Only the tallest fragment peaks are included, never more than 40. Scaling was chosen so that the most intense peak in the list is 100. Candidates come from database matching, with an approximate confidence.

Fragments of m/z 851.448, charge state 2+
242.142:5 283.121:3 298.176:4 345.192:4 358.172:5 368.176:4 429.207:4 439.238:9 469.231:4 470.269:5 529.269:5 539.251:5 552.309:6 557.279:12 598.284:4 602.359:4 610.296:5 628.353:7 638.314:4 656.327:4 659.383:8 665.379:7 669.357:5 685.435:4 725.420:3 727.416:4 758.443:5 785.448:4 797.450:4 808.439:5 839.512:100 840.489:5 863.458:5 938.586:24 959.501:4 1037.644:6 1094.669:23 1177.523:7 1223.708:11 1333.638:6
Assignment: ALLAGNDSMAVGAVSAVR 60%
Annotated peaks:
m/z 602.359: y6
m/z 638.314: b7-NH3
m/z 659.383: y7
m/z 758.443: y8
m/z 1333.638: y14

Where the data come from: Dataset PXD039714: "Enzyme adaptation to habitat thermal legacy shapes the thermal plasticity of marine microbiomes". Digest: trypsin. The instrument in this experiment was TripleTOF 5600.